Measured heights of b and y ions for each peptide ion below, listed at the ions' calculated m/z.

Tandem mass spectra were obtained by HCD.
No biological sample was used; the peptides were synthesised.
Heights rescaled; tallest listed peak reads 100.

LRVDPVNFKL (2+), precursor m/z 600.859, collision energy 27
[132.10,4] = y1
[260.20,32] = y2
[397.73,15] = b7 2+
[407.27,7] = y3
[471.26,6] = b8 2+
[484.29,63] = b4
[521.31,7] = y4
[535.31,3] = b9 2+
[544.32,28] = y9 2+
[581.34,8] = b5
[680.41,30] = b6
[717.43,35] = y6
[794.45,87] = b7
[941.52,100] = b8
[1069.62,4] = b9

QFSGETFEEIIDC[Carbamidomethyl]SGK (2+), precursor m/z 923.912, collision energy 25
[147.11,27] = y1
[204.13,28] = y2
[276.13,74] = b2
[291.17,30] = y3
[363.17,27] = b3
[451.20,37] = y4
[549.23,42] = b5
[566.22,100] = y5
[679.31,54] = y6
[792.39,44] = y7
[921.43,64] = y8
[1050.48,79] = y9
[1197.55,81] = y10
[1298.59,79] = y11
[1484.66,31] = y13
[1571.69,70] = y14

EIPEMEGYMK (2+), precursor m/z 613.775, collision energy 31
[147.11,15] = y1
[243.13,10] = b2
[278.15,8] = y2
[441.22,2] = y3
[492.71,100] = y8 2+
[498.24,11] = y4
[627.28,10] = y5
[758.32,44] = y6
[887.36,34] = y7
[984.42,65] = y8

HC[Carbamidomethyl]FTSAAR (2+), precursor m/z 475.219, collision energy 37
[175.12,31] = y1
[246.16,3] = y2
[298.10,33] = b2
[317.19,4] = y3
[404.23,10] = y4
[406.69,1] = y7 2+
[445.17,2] = b3
[505.27,26] = y5
[546.21,1] = b4
[633.24,1] = b5
[652.34,67] = y6
[704.28,2] = b6
[812.37,100] = y7

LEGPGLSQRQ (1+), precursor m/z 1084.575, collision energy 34
[147.08,3] = y1
[243.13,1] = b2
[300.16,4] = b3
[303.18,8] = y2
[431.24,5] = y3
[454.23,6] = b5
[518.27,6] = y4
[567.31,8] = b6
[631.35,3] = y5
[654.35,7] = b7
[688.37,1] = y6
[782.40,5] = b8
[785.43,9] = y7
[842.45,100] = y8
[938.51,21] = b9
[971.49,2] = y9

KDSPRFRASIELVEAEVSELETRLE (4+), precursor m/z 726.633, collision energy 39
[148.06,62] = y1
[244.13,8] = b2
[261.14,13] = y2
[417.25,10] = y3
[518.29,51] = y4
[644.34,24] = b11 2+
[647.34,53] = y5
[700.89,26] = b12 2+
[715.37,6] = b19 3+
[750.42,24] = b13 2+
[760.42,52] = y6
[814.94,80] = b14 2+
[850.46,31] = b15 2+
[889.46,19] = y7
[914.98,100] = b16 2+
[976.49,51] = y8
[1072.55,13] = b19 2+
[1075.56,12] = y9

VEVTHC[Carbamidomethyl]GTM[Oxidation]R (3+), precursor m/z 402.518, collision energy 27
[175.12,13] = y1
[229.12,43] = b2
[389.16,100] = y6 2+
[439.68,55] = y7 2+
[480.22,37] = y4
[489.22,67] = y8 2+
[553.74,80] = y9 2+
[640.25,50] = y5
[777.31,16] = y6
[878.36,13] = y7

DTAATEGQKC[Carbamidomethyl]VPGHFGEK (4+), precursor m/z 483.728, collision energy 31
[147.11,16] = y1
[217.08,23] = b2
[288.12,3] = b3
[309.16,3] = y5 2+
[333.18,8] = y3
[337.67,2] = y6 2+
[386.19,44] = y7 2+
[448.56,3] = y12 3+
[480.25,22] = y4
[525.25,14] = y14 3+
[548.93,14] = y15 3+
[579.79,7] = y10 2+
[617.30,11] = y5
[672.33,21] = y12 2+
[674.33,18] = y6
[736.85,10] = y13 2+
[771.38,100] = y7
[787.38,20] = y14 2+
[822.89,3] = y15 2+
[870.45,7] = y8
[1030.48,9] = y9

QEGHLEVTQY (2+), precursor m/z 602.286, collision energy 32
[182.08,100] = y1
[258.11,9] = b2
[283.14,1] = b5 2+
[310.14,27] = y2
[315.13,2] = b3
[347.66,29] = b6 2+
[397.20,16] = b7 2+
[411.19,12] = y3
[447.72,9] = b8 2+
[452.19,25] = b4
[510.26,1] = y4
[511.75,2] = b9 2+
[565.27,34] = b5
[694.32,69] = b6
[793.38,54] = b7
[894.43,26] = b8
[946.46,1] = y8
[1022.49,9] = b9

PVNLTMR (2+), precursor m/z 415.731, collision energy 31
[175.12,23] = y1
[197.13,16] = b2
[306.16,2] = y2
[311.17,12] = b3
[367.20,2] = y6 2+
[407.21,15] = y3
[520.29,11] = y4
[634.33,100] = y5
[733.40,51] = y6

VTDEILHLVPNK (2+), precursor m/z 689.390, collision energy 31
[147.11,9] = y1
[201.12,12] = b2
[261.16,13] = y2
[316.15,6] = b3
[354.21,2] = y6 2+
[358.21,100] = y3
[404.71,1] = b7 2+
[410.76,2] = y7 2+
[445.19,14] = b4
[457.28,16] = y4
[461.26,1] = b8 2+
[467.30,1] = y8 2+
[510.79,1] = b9 2+
[531.82,3] = y9 2+
[558.28,8] = b5
[570.36,6] = y5
[589.33,7] = y10 2+
[639.86,15] = y11 2+
[671.36,4] = b6
[707.42,15] = y6
[808.42,16] = b7
[921.50,31] = b8
[933.59,5] = y8
[1020.57,26] = b9
[1062.63,3] = y9
[1117.63,1] = b10
[1177.66,9] = y10
[1231.67,2] = b11
[1278.71,3] = y11

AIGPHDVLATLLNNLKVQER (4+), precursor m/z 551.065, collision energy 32
[175.12,38] = y1
[185.13,38] = b2
[242.15,16] = b3
[304.16,5] = y2
[432.22,23] = y3
[443.76,21] = y7 2+
[500.78,57] = y8 2+
[531.29,42] = y4
[557.32,100] = y9 2+
[591.29,8] = b6
[613.86,45] = y10 2+
[621.69,8] = y16 3+
[659.38,52] = y5
[664.39,61] = y11 2+
[690.36,62] = b7
[699.91,29] = y12 2+
[756.45,7] = y13 2+
[772.47,21] = y6
[803.44,37] = b8
[874.48,24] = b9
[886.51,17] = y7
[1000.55,20] = y8

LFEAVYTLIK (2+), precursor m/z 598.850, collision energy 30
[147.11,19] = y1
[260.20,9] = y2
[261.16,92] = b2
[368.73,3] = y6 2+
[373.28,7] = y3
[390.20,22] = b3
[461.24,11] = b4
[474.33,13] = y4
[542.31,9] = y9 2+
[560.31,4] = b5
[637.39,33] = y5
[736.46,26] = y6
[807.50,50] = y7
[824.42,2] = b7
[936.54,100] = y8
[1083.61,19] = y9

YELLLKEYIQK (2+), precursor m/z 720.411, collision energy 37
[147.11,10] = y1
[275.17,10] = y2
[293.11,100] = b2
[388.26,7] = y3
[404.73,2] = y6 2+
[406.20,41] = b3
[461.27,1] = y7 2+
[517.82,2] = y8 2+
[519.28,9] = b4
[551.32,12] = y4
[574.36,3] = y9 2+
[632.37,3] = b5
[638.88,1] = y10 2+
[680.36,12] = y5
[760.46,10] = b6
[808.46,15] = y6
[889.50,7] = b7
[921.54,15] = y7
[1034.62,7] = y8
[1052.57,4] = b8
[1147.71,4] = y9
[1165.65,1] = b9
[1276.75,1] = y10